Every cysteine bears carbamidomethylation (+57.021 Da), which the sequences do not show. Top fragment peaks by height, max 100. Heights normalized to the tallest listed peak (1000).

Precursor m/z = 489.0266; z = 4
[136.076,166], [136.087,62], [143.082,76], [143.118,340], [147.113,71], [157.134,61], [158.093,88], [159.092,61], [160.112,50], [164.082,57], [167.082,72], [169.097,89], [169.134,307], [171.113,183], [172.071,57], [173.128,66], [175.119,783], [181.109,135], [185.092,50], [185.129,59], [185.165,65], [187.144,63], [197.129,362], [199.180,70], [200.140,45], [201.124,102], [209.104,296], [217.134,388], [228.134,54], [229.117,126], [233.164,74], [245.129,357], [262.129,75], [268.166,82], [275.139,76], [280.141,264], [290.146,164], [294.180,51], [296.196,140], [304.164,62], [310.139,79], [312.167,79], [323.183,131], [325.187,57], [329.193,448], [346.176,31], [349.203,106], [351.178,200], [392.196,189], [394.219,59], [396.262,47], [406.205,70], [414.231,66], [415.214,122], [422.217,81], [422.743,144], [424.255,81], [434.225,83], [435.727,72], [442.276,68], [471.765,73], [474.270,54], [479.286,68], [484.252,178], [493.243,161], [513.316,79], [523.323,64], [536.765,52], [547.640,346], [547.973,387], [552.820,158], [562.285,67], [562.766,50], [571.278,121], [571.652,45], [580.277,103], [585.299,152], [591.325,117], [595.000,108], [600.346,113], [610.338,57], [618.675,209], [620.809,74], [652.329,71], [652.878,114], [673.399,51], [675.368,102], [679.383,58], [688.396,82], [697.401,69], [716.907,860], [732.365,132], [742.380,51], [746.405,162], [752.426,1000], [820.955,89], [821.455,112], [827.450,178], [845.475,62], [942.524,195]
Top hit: VAAAHAGASLFLPRPFTAR (firm)
Modifications: none | Theoretical neutral mass: 1952.0744 Da | Error: +1.5 ppm | Backbone bonds with an ion: 12 of 18 | Protein match: Response regulator/GGDEF domain protein (MXAN_7362, Q1CVV3) | Residues: 349-367 | Taxon: Myxococcus xanthus | Order taken from the database: S9-L10, P13-R14, P15-A18
Labelled peaks: y1 175.119; y5 591.325; y7^2 422.743; y8^2 479.286; y9^2 552.820; y11^2 652.878; y12^2 688.396; y13^2 716.907; y14^2 752.426; y15^2 820.955; y15^3 547.640; y17^3 595.000; y18^3 618.675; b2 171.113; y1-17 158.093; y3-18 329.193; y7-17 827.450; y7-17^2 414.231; a2 143.118; internal AAH 280.141; internal PFT 346.176; internal AAAH 351.178; y15^3 M+1 547.973; y15^2 M+1 821.455

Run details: The sample was prepared from Myxococcus xanthus DK 1622. Conditions of this sample: strain: DK1622 derivative. The digestion used trypsin. The measurements were made on Q Exactive.